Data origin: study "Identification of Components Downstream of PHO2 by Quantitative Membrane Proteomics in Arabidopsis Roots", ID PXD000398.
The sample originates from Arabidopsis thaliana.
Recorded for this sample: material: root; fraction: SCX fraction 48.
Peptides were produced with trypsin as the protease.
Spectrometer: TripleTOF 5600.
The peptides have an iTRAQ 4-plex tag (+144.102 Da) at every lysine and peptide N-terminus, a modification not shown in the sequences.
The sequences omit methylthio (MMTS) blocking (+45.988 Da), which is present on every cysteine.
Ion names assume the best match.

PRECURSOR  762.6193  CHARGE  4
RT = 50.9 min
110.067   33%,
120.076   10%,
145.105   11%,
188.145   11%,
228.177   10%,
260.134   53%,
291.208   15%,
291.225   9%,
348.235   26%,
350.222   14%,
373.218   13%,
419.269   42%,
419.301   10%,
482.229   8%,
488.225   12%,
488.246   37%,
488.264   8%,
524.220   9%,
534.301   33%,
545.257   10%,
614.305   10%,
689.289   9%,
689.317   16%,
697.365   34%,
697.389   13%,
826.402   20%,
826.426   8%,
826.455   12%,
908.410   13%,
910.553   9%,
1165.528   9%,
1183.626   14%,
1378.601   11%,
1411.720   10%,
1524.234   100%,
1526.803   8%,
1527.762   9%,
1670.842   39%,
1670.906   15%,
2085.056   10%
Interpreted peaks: y(2) (348.235); y(3) (419.269); y(4) (534.301); y(5) (697.365); y(6) (826.402); y(7)++ (482.229); y(9) (1165.528); y(11)++ (689.317); b(1) (260.134); b(2) (373.218); b(3) (488.246); b(7) (908.410); b(14) (1670.842)
Top hit: DIDGSEFPLRPALDPDSDHEYDAGK 99%
Error: +2.7 ppm; Explained intensity: 46%; Bond coverage: 12 of 24; From protein: (thale cress) hypothetical protein (AN1_LOCUS16617, A0A654FK15); Protein positions: 57-81; Taxon: Arabidopsis thaliana; Order not fixed by the main ion series: G4-F7, P8-D14, P15-D16, S17-D18, G24-K25